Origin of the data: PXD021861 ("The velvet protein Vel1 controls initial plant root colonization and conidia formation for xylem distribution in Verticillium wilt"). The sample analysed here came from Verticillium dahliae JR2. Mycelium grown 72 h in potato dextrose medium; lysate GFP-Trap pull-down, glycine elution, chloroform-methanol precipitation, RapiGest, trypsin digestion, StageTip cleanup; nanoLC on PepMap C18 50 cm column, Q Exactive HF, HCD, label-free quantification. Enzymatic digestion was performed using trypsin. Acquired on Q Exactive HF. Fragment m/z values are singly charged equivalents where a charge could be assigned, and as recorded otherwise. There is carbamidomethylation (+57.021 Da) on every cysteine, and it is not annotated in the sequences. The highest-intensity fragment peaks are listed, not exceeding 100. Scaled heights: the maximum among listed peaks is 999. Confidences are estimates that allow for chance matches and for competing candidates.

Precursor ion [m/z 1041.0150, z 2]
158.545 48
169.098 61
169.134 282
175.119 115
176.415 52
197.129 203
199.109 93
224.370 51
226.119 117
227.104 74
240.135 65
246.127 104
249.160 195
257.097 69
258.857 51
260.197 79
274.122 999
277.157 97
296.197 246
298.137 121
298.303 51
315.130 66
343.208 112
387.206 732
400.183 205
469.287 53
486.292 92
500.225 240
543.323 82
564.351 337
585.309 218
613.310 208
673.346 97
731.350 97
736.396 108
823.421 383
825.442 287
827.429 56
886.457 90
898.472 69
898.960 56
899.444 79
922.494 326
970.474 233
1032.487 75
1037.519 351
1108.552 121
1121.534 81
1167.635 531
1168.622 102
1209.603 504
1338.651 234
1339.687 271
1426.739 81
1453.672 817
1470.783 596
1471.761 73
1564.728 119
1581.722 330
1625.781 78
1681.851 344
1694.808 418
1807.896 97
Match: LCILQDETADVSGDLYIR, probability 99%
Mods: only the fixed ones
Precursor error: +0.4 ppm
Intensity explained: 49%
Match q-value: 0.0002
Protein match: Transcriptional repressor Tup1 N-terminal domain-containing protein (BJF96_g4614, A0A2J8DQN5)
Location: 356-373
Protein's organism: Verticillium dahliae
Measured neutral mass: 2080.015 Da
What each peak is: 175.119 y1 +R, 564.351 y4 +LYI, 736.396 y6 +GD, 823.421 y7 +S, 922.494 y8 +V, 1037.519 y9 +D, 1108.552 y10 +A, 1209.603 y11 +T, 1338.651 y12 +E, 1453.672 y13 +D, 1581.722 y14 +Q, 1694.808 y15 +L, 1807.896 y16 +I, 274.122 b2 +LC, 387.206 b3 +I, 1564.728 y14-17, 246.127 a2, 1032.487 precursor-17^2+